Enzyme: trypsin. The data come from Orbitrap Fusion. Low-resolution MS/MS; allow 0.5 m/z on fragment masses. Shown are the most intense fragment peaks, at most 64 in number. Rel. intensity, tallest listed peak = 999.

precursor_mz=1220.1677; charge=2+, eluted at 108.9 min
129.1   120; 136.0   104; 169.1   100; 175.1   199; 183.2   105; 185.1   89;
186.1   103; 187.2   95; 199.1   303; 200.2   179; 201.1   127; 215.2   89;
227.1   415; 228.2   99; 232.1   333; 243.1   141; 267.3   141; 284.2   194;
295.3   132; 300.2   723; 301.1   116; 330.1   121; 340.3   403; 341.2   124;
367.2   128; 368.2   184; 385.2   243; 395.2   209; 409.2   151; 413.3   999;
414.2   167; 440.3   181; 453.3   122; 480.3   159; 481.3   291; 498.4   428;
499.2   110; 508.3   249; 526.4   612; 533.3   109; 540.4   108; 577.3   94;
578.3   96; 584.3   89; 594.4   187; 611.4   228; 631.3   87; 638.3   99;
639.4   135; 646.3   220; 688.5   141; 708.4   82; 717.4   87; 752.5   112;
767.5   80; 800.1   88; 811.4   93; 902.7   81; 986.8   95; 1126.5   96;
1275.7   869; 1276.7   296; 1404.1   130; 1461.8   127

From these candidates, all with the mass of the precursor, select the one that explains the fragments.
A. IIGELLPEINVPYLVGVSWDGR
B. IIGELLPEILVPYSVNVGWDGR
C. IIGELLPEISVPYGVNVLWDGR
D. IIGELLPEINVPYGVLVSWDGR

C
b and y ions matched: 9 for A, 10 for B, 12 for C and 9 for D.

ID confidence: 99%
Fragment ions: 175.1 y1 +R, 232.1 y2 +G, 533.3 y4 +WD, 646.3 y5 +L, 1275.7 y11, 638.3 y11++, 1461.8 y13 +SV, 227.1 b2 +II, 284.2 b3 +G, 413.3 b4 +E, 526.4 b5 +L, 639.4 b6 +L, 215.2 y2-NH3, 330.1 y3-NH3, 395.2 b4-H2O, 508.3 b5-H2O, 199.1 a2, 385.2 a4, 498.4 a5, 611.4 a6, 136.0 imm. Y, 414.2 b4 M+1, 1276.7 y11 M+1